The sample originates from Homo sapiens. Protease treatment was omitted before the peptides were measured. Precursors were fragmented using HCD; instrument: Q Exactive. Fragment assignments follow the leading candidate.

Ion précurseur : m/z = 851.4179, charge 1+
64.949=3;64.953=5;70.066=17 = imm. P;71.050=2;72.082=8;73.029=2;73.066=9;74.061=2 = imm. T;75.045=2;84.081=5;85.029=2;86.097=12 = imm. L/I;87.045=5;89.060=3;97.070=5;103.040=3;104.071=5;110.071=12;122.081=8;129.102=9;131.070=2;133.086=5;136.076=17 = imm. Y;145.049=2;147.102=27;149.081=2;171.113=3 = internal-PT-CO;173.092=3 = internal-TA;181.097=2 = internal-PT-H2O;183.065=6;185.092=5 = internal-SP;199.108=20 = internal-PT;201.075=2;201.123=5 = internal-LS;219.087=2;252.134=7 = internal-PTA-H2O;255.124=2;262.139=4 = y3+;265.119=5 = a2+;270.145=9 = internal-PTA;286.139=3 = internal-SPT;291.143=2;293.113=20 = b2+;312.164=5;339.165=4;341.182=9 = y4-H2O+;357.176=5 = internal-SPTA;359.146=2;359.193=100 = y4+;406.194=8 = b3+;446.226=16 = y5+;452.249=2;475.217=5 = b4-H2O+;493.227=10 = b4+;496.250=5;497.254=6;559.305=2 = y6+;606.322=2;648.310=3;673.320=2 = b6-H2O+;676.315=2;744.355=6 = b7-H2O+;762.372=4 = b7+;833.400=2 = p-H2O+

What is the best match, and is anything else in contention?
YELSPTAA (confidence 0.99)

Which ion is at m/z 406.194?
mz=406.194; ion=b3+; description=the first 3 residues (YEL), charge 1+